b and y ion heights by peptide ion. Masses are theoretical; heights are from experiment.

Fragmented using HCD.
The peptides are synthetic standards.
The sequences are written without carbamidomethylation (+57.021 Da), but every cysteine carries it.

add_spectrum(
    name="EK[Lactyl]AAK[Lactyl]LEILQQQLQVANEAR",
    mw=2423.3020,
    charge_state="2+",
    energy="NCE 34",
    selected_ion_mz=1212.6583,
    peak_mz=np.array([175.1190,246.1561,330.1660,375.1987,401.2031,472.2402,489.2416,560.2787,659.3471,672.3563,785.4404,787.4057,900.4897,914.4829,1027.5670,1028.5483,1156.6069,1284.6655,1397.7495,1510.8336,1639.8762,1752.9603,1953.0764]),
    intensity=np.array([97,35,58,18,46,33,22,90,33,26,15,52,49,27,15,46,77,91,100,54,60,47,13]),
    ann=["y(1)","y(2)","b(2)","y(3)","b(3)","b(4)","y(4)","y(5)","y(6)","b(5)","b(6)","y(7)","y(8)","b(7)","b(8)","y(9)","y(10)","y(11)","y(12)","y(13)","y(14)","y(15)","y(16)"]
)

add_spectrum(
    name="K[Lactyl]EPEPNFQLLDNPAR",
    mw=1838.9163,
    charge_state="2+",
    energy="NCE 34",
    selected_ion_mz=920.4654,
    peak_mz=np.array([175.1190,246.1561,330.1660,343.2088,427.2187,457.2518,556.2613,572.2787,634.8297,642.8384,685.3628,755.8860,798.4468,926.5054,1073.5739,1187.6167,1284.6696,1413.7122,1510.7649]),
    intensity=np.array([15,2,34,12,7,49,3,17,4,42,22,6,28,20,21,12,100,8,69]),
    ann=["y(1)","y(2)","b(2)","y(3)","b(3)","y(4)","b(4)","y(5)","b(10)(2+)","y(11)(2+)","y(6)","y(13)(2+)","y(7)","y(8)","y(9)","y(10)","y(11)","y(12)","y(13)"]
)

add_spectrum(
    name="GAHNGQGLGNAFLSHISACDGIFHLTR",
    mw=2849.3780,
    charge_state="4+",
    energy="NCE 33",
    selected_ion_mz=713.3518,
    peak_mz=np.array([129.0659,175.1190,263.6584,266.1248,276.1666,320.1750,337.1927,389.2507,393.7347,422.2454,479.7589,509.5893,526.3096,538.6000,559.7742,576.2946,595.2928,625.3174,638.8088,648.9965,673.3780,695.3508,706.0179,735.3533,763.8802,786.4621,807.3963,824.4131,843.4835,863.9383,937.4725,958.5105,972.9911,1030.0126,1058.5233,1115.0653,1118.5411,1143.5760,1189.5782,1236.1161,1276.6102,1389.6943,1526.7533,1613.7853]),
    intensity=np.array([2,21,31,33,22,5,35,38,5,34,4,9,64,11,10,5,9,9,30,5,100,16,4,4,29,8,39,7,36,30,30,28,10,6,33,3,20,11,19,4,69,24,4,4]),
    ann=["b(2)","y(1)","y(4)(2+)","b(3)","y(2)","y(8)(3+)","y(5)(2+)","y(3)","y(6)(2+)","y(7)(2+)","y(8)(2+)","y(13)(3+)","y(4)","y(14)(3+)","y(9)(2+)","y(15)(3+)","y(10)(2+)","y(16)(3+)","y(11)(2+)","y(17)(3+)","y(5)","y(12)(2+)","y(19)(3+)","b(8)","y(13)(2+)","y(6)","y(14)(2+)","y(23)(3+)","y(7)","y(15)(2+)","y(16)(2+)","y(8)","y(17)(2+)","y(18)(2+)","y(19)(2+)","y(20)(2+)","y(9)","y(21)(2+)","y(10)","y(23)(2+)","y(11)","y(12)","y(13)","y(14)"]
)

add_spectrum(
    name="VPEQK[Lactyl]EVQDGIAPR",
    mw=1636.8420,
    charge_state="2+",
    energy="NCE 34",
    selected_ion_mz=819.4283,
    peak_mz=np.array([175.1190,197.1284,272.1717,326.1711,454.2296,456.2929,513.3143,628.3413,654.3457,656.8464,756.3999,769.8941,783.3883,855.4683,984.5109,1182.5637,1184.6270,1295.6478,1312.6855,1441.7281]),
    intensity=np.array([58,19,38,17,26,4,100,39,18,11,55,43,20,62,91,42,66,20,29,34]),
    ann=["y(1)","b(2)","y(2)","b(3)","b(4)","y(4)","y(5)","y(6)","b(5)","y(11)(2+)","y(7)","y(13)(2+)","b(6)","y(8)","y(9)","b(10)","y(10)","b(11)","y(11)","y(12)"]
)

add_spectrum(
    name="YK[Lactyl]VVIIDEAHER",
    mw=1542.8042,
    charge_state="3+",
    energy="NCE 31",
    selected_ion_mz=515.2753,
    peak_mz=np.array([175.1190,256.6324,304.1616,321.1537,364.1867,378.6672,394.7495,435.2092,441.2205,452.2629,463.2551,491.7513,512.2576,562.3235,590.8196,641.3002,675.4076,685.3535,756.3271,869.4112,982.4952,1081.5636]),
    intensity=np.array([100,6,37,4,65,2,5,5,33,13,47,24,21,13,4,30,10,11,77,36,30,4]),
    ann=["y(1)","y(4)(2+)","y(2)","y(5)(2+)","b(2)","y(6)(2+)","b(6)(2+)","y(7)(2+)","y(3)","b(7)(2+)","b(3)","y(8)(2+)","y(4)","b(4)","y(10)(2+)","y(5)","b(5)","b(11)(2+)","y(6)","y(7)","y(8)","y(9)"]
)

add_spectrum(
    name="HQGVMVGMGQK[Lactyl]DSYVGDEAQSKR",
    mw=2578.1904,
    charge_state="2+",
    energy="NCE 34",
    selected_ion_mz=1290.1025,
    peak_mz=np.array([175.1190,266.1248,323.1462,390.2459,422.2146,518.3045,553.2551,589.3416,652.3235,709.3450,718.3842,833.4112,840.3855,890.4326,989.5010,1152.5643,1221.5730,1239.5964,1354.6233,1554.7394,1739.8195,1927.8815]),
    intensity=np.array([57,100,41,16,66,11,48,31,32,9,97,10,9,42,20,18,12,89,31,13,26,34]),
    ann=["y(1)","b(2)","b(3)","y(3)","b(4)","y(4)","b(5)","y(5)","b(6)","b(7)","y(6)","y(7)","b(8)","y(8)","y(9)","y(10)","y(22)(2+)","y(11)","y(12)","y(13)","y(15)","y(17)"]
)

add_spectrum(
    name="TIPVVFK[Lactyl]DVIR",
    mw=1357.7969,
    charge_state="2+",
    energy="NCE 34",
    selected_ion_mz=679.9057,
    peak_mz=np.array([175.1190,215.1390,288.2030,312.1918,387.2714,411.2602,425.2451,474.7793,502.2984,572.8398,702.4145,849.4828,948.5513,1047.6198,1144.6725]),
    intensity=np.array([13,10,4,2,9,1,2,2,8,16,22,59,100,19,59]),
    ann=["y(1)","b(2)","y(2)","b(3)","y(3)","b(4)","y(6)(2+)","y(7)(2+)","y(4)","y(9)(2+)","y(5)","y(6)","y(7)","y(8)","y(9)"]
)

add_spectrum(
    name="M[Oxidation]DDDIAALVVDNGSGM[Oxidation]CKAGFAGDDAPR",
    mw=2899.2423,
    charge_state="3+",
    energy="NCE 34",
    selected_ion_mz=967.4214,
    peak_mz=np.array([175.1190,272.1717,343.2088,458.2358,573.2627,630.2842,701.3213,848.3897,905.4112,976.4483]),
    intensity=np.array([30,42,45,24,5,51,64,28,100,63]),
    ann=["y(1)","y(2)","y(3)","y(4)","y(5)","y(6)","y(7)","y(8)","y(9)","y(10)"]
)

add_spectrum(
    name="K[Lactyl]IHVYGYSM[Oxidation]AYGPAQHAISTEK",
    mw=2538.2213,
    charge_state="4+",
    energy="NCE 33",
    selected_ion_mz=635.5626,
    peak_mz=np.array([147.1128,276.1554,314.2074,361.1927,377.2031,385.7134,393.2112,451.2664,464.2351,467.2451,492.7591,510.7611,541.2855,550.3348,569.7962,577.3192,584.2788,648.3563,651.3279,686.8464,713.3981,760.3641,770.4196,785.4152,803.8801,913.4738,933.4828,984.5109,1020.5149,1081.5636,1138.5851,1167.5503,1238.5874,1301.6484,1372.6855]),
    intensity=np.array([32,8,13,5,9,4,11,34,33,5,5,9,60,31,100,21,5,33,56,43,22,3,50,41,6,14,44,13,22,16,26,5,10,4,3]),
    ann=["y(1)","y(2)","b(2)","y(10)(3+)","y(3)","b(6)(2+)","y(7)(2+)","b(3)","y(4)","b(7)(2+)","y(9)(2+)","b(8)(2+)","y(10)(2+)","b(4)","y(11)(2+)","y(5)","b(9)(2+)","y(6)","y(12)(2+)","y(13)(2+)","b(5)","y(14)(2+)","b(6)","y(7)","y(15)(2+)","y(8)","b(7)","y(9)","b(8)","y(10)","y(11)","b(9)","b(10)","y(12)","y(13)"]
)